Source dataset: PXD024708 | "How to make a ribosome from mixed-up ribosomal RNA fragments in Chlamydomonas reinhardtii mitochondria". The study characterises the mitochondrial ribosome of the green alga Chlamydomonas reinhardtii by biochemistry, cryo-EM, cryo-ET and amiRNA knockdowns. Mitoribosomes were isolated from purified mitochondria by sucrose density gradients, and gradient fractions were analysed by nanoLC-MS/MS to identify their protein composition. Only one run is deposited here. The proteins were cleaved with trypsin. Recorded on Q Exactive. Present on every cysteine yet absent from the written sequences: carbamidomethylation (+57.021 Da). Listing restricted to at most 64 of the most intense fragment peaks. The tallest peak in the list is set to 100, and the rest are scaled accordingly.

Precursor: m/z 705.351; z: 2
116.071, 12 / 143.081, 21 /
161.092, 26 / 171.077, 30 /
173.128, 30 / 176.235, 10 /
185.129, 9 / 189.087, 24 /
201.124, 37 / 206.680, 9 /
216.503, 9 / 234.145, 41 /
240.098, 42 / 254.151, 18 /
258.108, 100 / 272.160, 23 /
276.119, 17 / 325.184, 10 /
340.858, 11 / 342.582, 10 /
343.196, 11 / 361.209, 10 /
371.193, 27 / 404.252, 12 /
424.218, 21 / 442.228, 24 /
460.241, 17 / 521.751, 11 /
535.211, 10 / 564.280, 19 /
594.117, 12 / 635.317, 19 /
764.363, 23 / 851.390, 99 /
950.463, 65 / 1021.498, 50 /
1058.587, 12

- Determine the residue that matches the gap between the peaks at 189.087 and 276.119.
  The spacing of 87.032 matches serine (S), whose residue mass is 87.032.

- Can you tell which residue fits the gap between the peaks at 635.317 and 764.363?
  The observed gap, 129.046, agrees with the residue mass of glutamate (E), 129.043.

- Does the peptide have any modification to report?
  No.

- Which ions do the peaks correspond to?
  234.15 (y2); 404.25 (y4); 564.28 (y5); 635.32 (y6); 764.36 (y7); 851.39 (y8); 950.46 (y9); 1021.50 (y10); 189.09 (b2); 276.12 (b3); 460.24 (b5); 171.08 (b2-H2O); 258.11 (b3-H2O); 371.19 (b4-H2O); 442.23 (b5-H2O); 161.09 (a2); 173.13 (int. SL-CO); 185.13 (int. LA); 201.12 (int. SL); 254.15 (int. SLA-H2O); 272.16 (int. SLA)

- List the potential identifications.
  STSLAVSEACGISK (confidence 0.99)

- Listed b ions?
  b2, b3 and b5.